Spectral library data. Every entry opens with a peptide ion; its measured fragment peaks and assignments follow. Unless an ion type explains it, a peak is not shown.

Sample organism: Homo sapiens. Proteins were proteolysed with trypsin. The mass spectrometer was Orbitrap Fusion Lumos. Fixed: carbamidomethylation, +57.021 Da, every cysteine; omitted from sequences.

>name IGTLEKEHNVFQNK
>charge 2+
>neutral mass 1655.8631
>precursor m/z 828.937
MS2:
[147.112, 21] [y1]|[171.112, 17] [b2]|[187.143, 14] [int. TL-CO]
[215.137, 14] [int. TL]|[243.108, 16] [int. QN]|[244.129, 31] [y2-NH3]
[254.150, 54] [b3-H2O]|[261.156, 100] [y2]|[272.160, 71] [b3]
[276.134, 22] [int. FQ]|[351.176, 12] [int. HNV]|[371.204, 32] [y3-H2O]
[372.188, 44] [y3-NH3]|[389.215, 31] [y3]|[401.203, 28] [int. GTLE]
[496.277, 16] [b5-H2O]|[511.768, 30] [b9++]|[514.286, 13] [b5]
[536.283, 76] [y4]|[561.300, 28] [b10++]|[626.319, 13] [b11-NH3++]
[635.353, 23] [y5]|[636.827, 13] [y10++]|[693.362, 21] [y11++]
[743.881, 18] [y12++]|[749.393, 40] [y6]|[753.414, 36] [b7-H2O]
[755.875, 16] [b13++]|[756.383, 23] [b13++ M+1]|[771.425, 20] [b7]
[772.401, 45] [y13++]|[819.938, 29] [precursor-H2O++]|[820.428, 59] [precursor-NH3++]
[869.430, 12] [y7-NH3]|[886.453, 63] [y7]|[908.487, 32] [b8]
[997.484, 24] [y8-H2O]|[1015.491, 62] [y8]|[1022.524, 26] [b9]
[1093.601, 22] [a10]|[1103.595, 12] [b10-H2O]|[1121.590, 61] [b10]
[1126.566, 29] [y9-NH3]|[1143.588, 60] [y9]|[1254.624, 17] [y10-H2O]
[1268.658, 33] [b11]|[1272.632, 31] [y10]|[1396.723, 34] [b12]
END
Conf.: 0.99